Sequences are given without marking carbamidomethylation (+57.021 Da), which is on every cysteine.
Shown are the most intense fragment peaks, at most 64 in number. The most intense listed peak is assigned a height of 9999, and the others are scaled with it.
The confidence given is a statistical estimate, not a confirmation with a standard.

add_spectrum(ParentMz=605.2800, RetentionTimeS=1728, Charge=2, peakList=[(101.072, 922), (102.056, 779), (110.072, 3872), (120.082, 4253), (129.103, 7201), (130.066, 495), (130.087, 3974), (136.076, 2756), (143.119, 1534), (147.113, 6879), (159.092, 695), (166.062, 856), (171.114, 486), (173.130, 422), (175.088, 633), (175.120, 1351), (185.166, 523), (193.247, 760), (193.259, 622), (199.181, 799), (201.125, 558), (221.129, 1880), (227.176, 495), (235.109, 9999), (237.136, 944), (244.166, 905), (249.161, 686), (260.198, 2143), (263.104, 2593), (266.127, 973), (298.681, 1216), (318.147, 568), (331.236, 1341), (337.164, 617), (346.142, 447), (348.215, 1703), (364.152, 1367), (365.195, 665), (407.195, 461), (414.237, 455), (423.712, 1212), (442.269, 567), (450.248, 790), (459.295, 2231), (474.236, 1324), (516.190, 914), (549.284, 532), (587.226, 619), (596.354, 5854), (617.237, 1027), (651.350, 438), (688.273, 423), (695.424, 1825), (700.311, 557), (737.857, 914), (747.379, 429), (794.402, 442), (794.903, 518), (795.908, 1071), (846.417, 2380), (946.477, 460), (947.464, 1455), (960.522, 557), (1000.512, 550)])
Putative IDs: {"M[+15.9949]DTYSHQALK": 0.90}
Mods: oxidation on M1; Chemical formula: C51H80N14O18S; Theoretical neutral mass: 1208.5496 Da; Error: -3.4 ppm; Share of listed intensity explained: 42%; Bonds covered: 5 of 9; Protein match: Histone lysine demethylase PHF8 (PHF8, Q9UPP1); Protein positions: 561-570; Taxon: Homo sapiens; Observed mass: 1208.545 Da
Fragment annotation: imm(Q) = 101.072; imm(H) = 110.072; y1-18 = 129.103; y1-17 = 130.087; imm(Y) = 136.076; y1 = 147.113; y2 = 260.198; y5^2 = 298.681; y3 = 331.236; HQA internal = 337.164; y4-17 = 442.269; HQAL internal = 450.248; y4 = 459.295; y5 = 596.354

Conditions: The analysed material came from Homo sapiens. Experimental condition: material: blood plasma; clinical group: obesity; extract: undepleted plasma digest. How were the ions fragmented? By HCD.